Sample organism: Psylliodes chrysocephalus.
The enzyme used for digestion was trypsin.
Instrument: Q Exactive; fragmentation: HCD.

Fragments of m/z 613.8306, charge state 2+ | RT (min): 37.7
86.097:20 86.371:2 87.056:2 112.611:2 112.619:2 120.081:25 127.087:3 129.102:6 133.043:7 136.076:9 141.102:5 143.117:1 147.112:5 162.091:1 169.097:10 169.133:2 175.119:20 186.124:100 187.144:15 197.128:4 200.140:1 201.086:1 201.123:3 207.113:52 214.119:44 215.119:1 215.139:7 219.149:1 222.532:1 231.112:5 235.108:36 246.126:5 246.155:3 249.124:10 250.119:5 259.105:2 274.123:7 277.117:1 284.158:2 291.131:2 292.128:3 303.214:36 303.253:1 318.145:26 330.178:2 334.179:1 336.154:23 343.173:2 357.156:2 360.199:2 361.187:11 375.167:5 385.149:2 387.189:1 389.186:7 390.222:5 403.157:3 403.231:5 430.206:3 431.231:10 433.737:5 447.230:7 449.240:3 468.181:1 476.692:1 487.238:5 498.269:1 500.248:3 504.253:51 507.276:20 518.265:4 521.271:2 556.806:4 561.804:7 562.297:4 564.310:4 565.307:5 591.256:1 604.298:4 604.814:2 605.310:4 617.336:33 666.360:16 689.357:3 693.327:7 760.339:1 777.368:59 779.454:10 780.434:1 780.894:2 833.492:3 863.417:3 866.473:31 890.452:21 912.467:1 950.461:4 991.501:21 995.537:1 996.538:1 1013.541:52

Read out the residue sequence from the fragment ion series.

At charge 2+, a precursor m/z of 613.8306 gives a neutral mass of 1225.647 Da.

y-ion ladder, read starting at the C-terminus, from H2O plus a proton (19.018):
y1 175.119: +156.101 = R
y2 303.214: +128.095 = K
y4 565.307: +262.093 = a mass that would fit D + F, or M + M
y5 666.360: +101.053 = T
y6 779.454: +113.094 = L/I
y7 866.473: +87.019 = S
y8 1013.541: +147.068 = F
Intact peptide (MH+) less the final y ion: 213.11 = a mass that would fit G + R, or N + V

b ions read from the N-terminal end; the starting point is a proton (1.007):
b2 214.119: +213.112 = a mass that would fit G + R, or N + V
b3 361.187: +147.068 = F

Putting the steps together: {213.112}FSLT{262.093}KR. This is not a full sequence. L = Leu or Ile.

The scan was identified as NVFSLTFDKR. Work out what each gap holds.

- NV: calculated 213.111, observed 213.112
- FD: calculated 262.095, observed 262.093
Its calculated mass is 1225.646 Da, and the precursor gives 1225.647.

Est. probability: 99%
Peak annotations: 175.119 y1, 303.214 y2, 565.307 y4, 666.360 y5, 779.454 y6, 390.222 y6 2+, 866.473 y7, 433.737 y7 2+, 1013.541 y8, 507.276 y8 2+, 556.806 y9 2+, 214.119 b2, 361.187 b3, 995.537 y8-H2O, 498.269 y8-H2O 2+, 343.173 b3-H2O, 430.206 b4-H2O, 518.265 b9-NH3 2+, 87.056 a1, 186.124 a2, 604.814 precursor-H2O 2+, 605.310 precursor-NH3 2+, 187.144 int. LT-CO, 197.128 int. LT-H2O, 201.123 int. SL, 215.139 int. LT, 231.112 int. TF-H2O, 249.124 int. TF, 334.179 int. VFS, 86.097 immonium L/I, 120.081 immonium F, 996.538 y8-H2O isotope
Looks chimeric with: SFTLC(cam)IGSNAR (2+, m/z 613.30): 235.108 b2, 246.155 y2, 336.154 b3, 360.199 y3, 447.230 y4, 449.240 b4, 504.253 y5, 617.336 y6, 777.368 y7, 890.452 y8, 991.501 y9